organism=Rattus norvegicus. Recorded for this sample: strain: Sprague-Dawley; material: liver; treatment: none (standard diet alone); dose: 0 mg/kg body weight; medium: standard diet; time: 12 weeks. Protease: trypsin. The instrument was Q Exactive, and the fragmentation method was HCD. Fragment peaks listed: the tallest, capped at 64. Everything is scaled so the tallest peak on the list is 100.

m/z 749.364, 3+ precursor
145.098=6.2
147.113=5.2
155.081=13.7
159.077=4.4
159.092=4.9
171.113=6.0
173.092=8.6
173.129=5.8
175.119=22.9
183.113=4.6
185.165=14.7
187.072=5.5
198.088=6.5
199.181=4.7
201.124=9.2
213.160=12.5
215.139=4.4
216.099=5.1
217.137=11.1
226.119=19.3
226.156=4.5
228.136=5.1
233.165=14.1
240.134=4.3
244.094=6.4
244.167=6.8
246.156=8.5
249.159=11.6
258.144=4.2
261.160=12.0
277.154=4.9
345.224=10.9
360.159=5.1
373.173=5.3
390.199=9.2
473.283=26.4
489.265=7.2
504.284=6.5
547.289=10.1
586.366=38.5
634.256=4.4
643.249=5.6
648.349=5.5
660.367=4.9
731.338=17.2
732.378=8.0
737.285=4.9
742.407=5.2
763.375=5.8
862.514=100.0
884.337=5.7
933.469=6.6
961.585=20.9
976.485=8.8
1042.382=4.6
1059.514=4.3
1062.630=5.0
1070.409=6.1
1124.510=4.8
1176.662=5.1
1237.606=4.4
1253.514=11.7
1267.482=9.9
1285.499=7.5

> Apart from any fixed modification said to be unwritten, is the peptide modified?
Yes, list carbamidomethylation on C5.

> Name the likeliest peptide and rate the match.
ATASC(+57.02)TYEGENTVLYLQVAR
P(correct): 0.99

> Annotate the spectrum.
145.098  a(2)
155.081  b(2)-H2O
159.077  internal AS
171.113  internal VA
173.092  b(2)
173.129  internal TV-CO
175.119  y(1)
183.113  internal TV-H2O
185.165  internal VL-CO
187.072  internal EG
198.088  internal NT-H2O
201.124  internal TV
213.160  internal VL
216.099  internal NT
226.119  b(3)-H2O
228.136  internal QV
244.094  internal EN
246.156  y(2)
249.159  internal LY-CO
277.154  internal LY
345.224  y(3)
473.283  y(4)
504.284  internal YLQV
586.366  y(5)
737.285  b(7)-H2O
862.514  y(7)
884.337  b(8)
961.585  y(8)
1062.630  y(9)
1070.409  b(10)
1176.662  y(10)
1267.482  b(12)-H2O
1285.499  b(12)

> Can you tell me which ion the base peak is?
The peak at m/z 862.514 belongs to y(7), i.e. the last 7 residues (LYLQVAR), charge 1+.

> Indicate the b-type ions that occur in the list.
b2, b8, b10 and b12.